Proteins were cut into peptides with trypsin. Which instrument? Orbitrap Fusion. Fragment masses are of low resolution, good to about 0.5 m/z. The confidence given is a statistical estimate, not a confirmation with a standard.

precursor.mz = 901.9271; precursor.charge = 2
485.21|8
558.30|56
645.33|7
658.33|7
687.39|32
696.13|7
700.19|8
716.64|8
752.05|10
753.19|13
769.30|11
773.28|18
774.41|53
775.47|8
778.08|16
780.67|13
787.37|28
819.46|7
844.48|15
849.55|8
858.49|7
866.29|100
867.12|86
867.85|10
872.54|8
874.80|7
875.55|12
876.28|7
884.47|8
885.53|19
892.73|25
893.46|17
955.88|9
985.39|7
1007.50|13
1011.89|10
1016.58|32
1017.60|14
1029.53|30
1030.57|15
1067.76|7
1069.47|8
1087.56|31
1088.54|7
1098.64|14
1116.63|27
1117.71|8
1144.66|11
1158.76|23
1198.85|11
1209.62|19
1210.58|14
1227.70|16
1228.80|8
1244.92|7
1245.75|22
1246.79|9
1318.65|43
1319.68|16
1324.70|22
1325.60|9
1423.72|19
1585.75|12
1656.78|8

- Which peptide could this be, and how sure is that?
  LEEIC(cam)AAIESEPNEAK
Confidence in the match: 0.99

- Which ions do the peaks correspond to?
    485.21 b4+
  558.30 y5+
  645.33 b5+
  687.39 y6+
  716.64 y13++
  774.41 y7+
  775.47 y7+ M+1
  787.37 b7+
  872.54 a8+
  885.53 y8-H2O+
  1016.58 y9+
  1017.60 y9+ M+1
  1029.53 b9+
  1030.57 b9+ M+1
  1087.56 y10+
  1098.64 b10-H2O+
  1116.63 b10+
  1117.71 b10+ M+1
  1158.76 y11+
  1227.70 b11-H2O+
  1228.80 b11-H2O+ M+1
  1245.75 b11+
  1246.79 b11+ M+1
  1318.65 y12+
  1319.68 y12+ M+1
  1324.70 b12-H2O+
  1325.60 b12-H2O+ M+1
  1585.75 b14+
  1656.78 b15+

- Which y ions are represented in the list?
  y5, y6, y7, y9, y10, y11, y12 and y13.